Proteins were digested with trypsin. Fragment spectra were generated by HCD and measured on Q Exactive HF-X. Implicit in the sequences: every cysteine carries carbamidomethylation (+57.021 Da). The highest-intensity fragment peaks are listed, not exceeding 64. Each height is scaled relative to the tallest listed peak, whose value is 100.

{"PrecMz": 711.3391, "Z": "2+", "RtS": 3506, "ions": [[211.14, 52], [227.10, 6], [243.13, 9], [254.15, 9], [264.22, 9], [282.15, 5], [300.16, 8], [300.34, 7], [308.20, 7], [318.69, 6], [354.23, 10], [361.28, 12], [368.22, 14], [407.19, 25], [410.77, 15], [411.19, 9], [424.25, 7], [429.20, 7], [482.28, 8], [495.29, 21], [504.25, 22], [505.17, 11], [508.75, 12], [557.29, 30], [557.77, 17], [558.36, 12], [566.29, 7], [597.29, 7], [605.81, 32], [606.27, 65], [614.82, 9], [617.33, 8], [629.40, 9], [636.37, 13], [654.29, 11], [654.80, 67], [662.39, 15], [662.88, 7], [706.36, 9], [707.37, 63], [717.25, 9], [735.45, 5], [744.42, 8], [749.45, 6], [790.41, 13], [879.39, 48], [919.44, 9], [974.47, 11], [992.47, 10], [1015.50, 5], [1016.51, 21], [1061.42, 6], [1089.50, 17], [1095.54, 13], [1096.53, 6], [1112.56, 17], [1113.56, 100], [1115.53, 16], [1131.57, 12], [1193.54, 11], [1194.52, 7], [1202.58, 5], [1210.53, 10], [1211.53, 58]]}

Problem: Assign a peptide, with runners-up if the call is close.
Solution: LPPPET[+79.9663]PDACLK[+4.0251]
Probability: 0.99

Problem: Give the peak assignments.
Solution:
211.14 b2
227.10 PE internal
264.22 y2
308.20 b3
424.25 y3
495.29 y4
505.17 PPET[+79.9663] internal
508.75 y9-H3PO4++
557.29 y10-H3PO4++
605.81 y11-H3PO4++
606.27 y10++
617.33 b6-H3PO4
654.80 y11++
707.37 y6
717.25 PPET[+79.9663]PD internal
790.41 y7-H3PO4
1016.51 y9-H3PO4
1113.56 y10-H3PO4
1211.53 y10

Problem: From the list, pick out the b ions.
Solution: b2 and b3.

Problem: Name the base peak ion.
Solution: m/z 1113.56 represents y10-H3PO4, namely the last 10 residues (PPETPDACLK), charge 1+ after loss of phosphoric acid.